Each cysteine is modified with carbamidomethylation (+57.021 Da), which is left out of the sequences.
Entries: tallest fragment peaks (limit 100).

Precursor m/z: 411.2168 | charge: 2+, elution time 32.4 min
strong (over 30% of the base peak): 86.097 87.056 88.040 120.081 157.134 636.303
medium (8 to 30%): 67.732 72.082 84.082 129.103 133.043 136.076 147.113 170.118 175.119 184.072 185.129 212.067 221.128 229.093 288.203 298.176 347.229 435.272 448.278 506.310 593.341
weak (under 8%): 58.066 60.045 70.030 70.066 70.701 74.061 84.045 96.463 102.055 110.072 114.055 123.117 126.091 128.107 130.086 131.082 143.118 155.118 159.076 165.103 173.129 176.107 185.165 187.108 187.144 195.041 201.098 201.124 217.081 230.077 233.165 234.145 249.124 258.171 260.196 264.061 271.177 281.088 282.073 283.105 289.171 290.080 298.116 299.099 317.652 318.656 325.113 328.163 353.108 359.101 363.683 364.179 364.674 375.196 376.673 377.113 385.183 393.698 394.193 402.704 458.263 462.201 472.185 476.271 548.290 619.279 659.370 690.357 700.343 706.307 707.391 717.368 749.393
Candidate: NNSAFIR 0.99
Modifications: none | Molecular formula: C35H56N12O11 | Precursor error: -0.1 ppm | Intensity explained: 36% | Neutral mass: 820.419 Da | Residues whose order the peaks leave open: none
Assignments: 60.045 (imm. S); 86.097 (imm. L/I); 87.056 (a1); 120.081 (imm. F); 175.119 (y1); 201.098 (a2); 212.067 (b2-17); 229.093 (b2); 271.177 (y2-17); 288.203 (y2); 298.116 (b3-18); 299.099 (b3-17); 402.704 (parent-17^2); 435.272 (y3); 506.310 (y4); 593.341 (y5); 690.357 (y6-17); 707.391 (y6)

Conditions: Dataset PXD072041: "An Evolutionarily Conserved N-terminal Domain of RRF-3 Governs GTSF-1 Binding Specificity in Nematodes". The study covers Caenorhabditis briggsae and Pristionchus pacificus. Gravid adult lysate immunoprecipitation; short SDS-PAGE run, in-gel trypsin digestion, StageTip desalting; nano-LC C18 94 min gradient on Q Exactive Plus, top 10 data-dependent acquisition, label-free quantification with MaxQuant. Sample conditions: material: whole animals (gravid adults); genotype: wild type; treatment: IgG control (rabbit IgG); time: adult; extract: immunoprecipitation. Protein digestion was performed with trypsin. Precursors were fragmented using HCD; instrument: Q Exactive Plus.